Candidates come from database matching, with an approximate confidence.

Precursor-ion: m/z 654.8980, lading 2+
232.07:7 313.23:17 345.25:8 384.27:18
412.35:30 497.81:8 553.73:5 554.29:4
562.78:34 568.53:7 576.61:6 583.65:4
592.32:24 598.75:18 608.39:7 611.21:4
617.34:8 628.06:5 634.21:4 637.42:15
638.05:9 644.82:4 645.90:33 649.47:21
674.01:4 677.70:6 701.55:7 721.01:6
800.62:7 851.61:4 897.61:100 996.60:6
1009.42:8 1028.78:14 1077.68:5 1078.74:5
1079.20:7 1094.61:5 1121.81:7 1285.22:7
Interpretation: IAQVPVGEAVLGR - secure
PTMs: none
Formula: C58H101N17O17
Theoretical neutral mass: 1307.7561 Da
Precursor mass error: +19.3 ppm
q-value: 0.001
Protein: ATP synthase subunit alpha (atpA, A0A975BXY0)
Taxon: Desulfonema magnum
Stretches of unproven order: G7-V10, G12-R13
Fragment matches:
mz,ion
897.61,y9
562.78,y11^2
645.90,parent-H2O^2
412.35,b4
598.75,y12^2
384.27,a4
313.23,b3
637.42,a7
345.25,y3
701.55,y7
800.62,y8
608.39,b6
232.07,y2
996.60,y10
1077.68,b11

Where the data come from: Sample organism: Desulfonema magnum str. Montpellier. Sample conditions: material: cells; medium: succinate; extract: whole-cell lysate, in-solution tryptic digest (shotgun). Proteins were subjected to digestion with trypsin. The instrument in this experiment was Bruker Daltonics amaZon series. Fragment m/z values are accurate only to about 0.5.